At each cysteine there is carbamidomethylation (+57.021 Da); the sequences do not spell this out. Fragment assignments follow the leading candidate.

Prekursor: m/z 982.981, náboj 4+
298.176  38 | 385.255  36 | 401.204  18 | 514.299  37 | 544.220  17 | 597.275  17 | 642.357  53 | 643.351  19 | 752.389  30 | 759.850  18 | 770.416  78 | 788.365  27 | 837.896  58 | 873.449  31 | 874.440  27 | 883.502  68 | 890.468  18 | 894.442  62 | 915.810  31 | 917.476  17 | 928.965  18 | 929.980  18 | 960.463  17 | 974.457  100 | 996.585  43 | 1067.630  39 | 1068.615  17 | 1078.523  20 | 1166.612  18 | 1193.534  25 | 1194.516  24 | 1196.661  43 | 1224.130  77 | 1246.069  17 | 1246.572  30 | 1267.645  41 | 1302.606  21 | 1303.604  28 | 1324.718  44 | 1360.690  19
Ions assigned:
385.255: y3
514.299: y4
642.357: y5
770.416: y6
883.502: y7
996.585: y8
1067.630: y9
1196.661: y10
1324.718: y11
1078.523: b11
1193.534: b12
597.275: b12(2+)
759.850: b15(2+)
788.365: b16(2+)
837.896: b17(2+)
894.442: b18(2+)
974.457: b19(2+)
1246.069: b24(2+)
1302.606: b25(2+)
544.220: int. PTGCQ
1246.572: b24(2+) isotope
Peptide: KAPDAGGCLHADPDLGVLCPTGCQLQEALLQQERPI via the M+1 peak
Confidence in the match: 90%
Modifications: only the fixed ones | Calculated mass: 3926.9077 Da | Matched intensity: 63% | Backbone bonds with an ion: 17 of 35 | Protein: Fibrinogen beta chain (FGB, P02675) | Residues: 88-123 | Species: Homo sapiens | Precursor neutral mass: 3927.895 Da (M+1 peak)

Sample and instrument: The biological source of the sample is Homo sapiens. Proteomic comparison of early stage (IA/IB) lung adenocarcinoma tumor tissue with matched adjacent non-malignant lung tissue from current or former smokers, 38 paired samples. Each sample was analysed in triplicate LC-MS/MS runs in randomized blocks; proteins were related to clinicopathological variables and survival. Experimental condition: material: lung tissue; clinical group: adjacent non-malignant lung tissue; method: nanoLC-MS/MS, Q Exactive Plus, data-dependent, label-free. Fragment ions were generated by HCD.